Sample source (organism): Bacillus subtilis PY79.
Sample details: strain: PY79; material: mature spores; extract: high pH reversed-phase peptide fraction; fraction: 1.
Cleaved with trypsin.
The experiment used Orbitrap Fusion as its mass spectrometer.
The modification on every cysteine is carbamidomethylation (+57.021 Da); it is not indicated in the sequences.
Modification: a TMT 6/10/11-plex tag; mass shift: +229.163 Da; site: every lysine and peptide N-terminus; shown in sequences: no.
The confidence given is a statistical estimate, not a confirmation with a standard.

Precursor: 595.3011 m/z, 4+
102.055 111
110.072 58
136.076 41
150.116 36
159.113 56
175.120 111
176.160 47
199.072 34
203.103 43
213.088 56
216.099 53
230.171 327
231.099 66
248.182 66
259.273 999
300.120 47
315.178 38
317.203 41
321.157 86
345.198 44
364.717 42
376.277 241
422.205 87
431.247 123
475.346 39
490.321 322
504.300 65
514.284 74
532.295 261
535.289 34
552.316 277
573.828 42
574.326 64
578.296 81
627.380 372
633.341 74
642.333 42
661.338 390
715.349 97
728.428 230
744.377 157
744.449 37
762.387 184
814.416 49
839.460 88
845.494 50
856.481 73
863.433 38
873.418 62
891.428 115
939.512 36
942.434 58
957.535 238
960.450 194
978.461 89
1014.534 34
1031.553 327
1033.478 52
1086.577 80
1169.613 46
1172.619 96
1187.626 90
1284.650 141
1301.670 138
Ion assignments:
376.277	y1
490.321	y2
627.380	y3
728.428	y4
364.717	y4++
856.481	y5
957.535	y6
1086.577	y7
1187.626	y8
1301.670	y9
317.203	b1
431.247	b2
532.295	b3
661.338	b4
762.387	b5
891.428	b6
978.461	b7
839.460	y5-NH3
1169.613	y8-H2O
1284.650	y9-NH3
642.333	y9-H2O++
514.284	b3-H2O
873.418	b6-H2O
960.450	b7-H2O
504.300	a3
633.341	a4
863.433	a6
203.103	TE-CO internal
213.088	TE-H2O internal
216.099	NT internal
231.099	TE internal
102.055	imm(E)
110.072	imm(H)
230.171	whole tag
First choice: SNTETESVNTETQTHNK (prob. 99%)
Mods: only the fixed ones | Formula: C91[13C]8H162N26[15N]2O39 | Matched intensity: 59% | Backbone bonds with an ion: 16 of 16 | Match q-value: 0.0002